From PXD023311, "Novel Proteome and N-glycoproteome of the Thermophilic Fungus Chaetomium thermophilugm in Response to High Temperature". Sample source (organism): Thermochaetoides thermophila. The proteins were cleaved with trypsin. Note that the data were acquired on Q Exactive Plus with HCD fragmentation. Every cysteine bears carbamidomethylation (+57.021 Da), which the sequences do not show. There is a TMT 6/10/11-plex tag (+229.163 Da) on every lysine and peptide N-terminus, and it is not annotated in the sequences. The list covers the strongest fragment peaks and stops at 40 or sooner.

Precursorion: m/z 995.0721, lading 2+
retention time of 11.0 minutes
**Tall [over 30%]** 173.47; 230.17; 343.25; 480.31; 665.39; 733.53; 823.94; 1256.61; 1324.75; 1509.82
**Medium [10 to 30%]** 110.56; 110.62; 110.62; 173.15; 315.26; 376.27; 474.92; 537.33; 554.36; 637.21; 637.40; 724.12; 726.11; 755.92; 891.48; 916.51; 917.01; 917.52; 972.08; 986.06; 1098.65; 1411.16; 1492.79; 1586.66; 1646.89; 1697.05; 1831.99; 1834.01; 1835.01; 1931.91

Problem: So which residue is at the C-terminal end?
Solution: Lysine, K.

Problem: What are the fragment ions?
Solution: y1 (376.27); y2 (733.53); y5 (1098.65); y7 (1324.75); y9 (1509.82); y10 (1646.89); y10++ (823.94); b1 (343.25); b2 (480.31); b3 (537.33); b4 (665.39); b6 (891.48); b9 (1256.61); y9-NH3 (1492.79); a1 (315.26); a4 (637.40); precursor-H2O++ (986.06); tag ion (230.17)

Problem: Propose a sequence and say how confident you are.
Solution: LHGQPESYDKK, 99%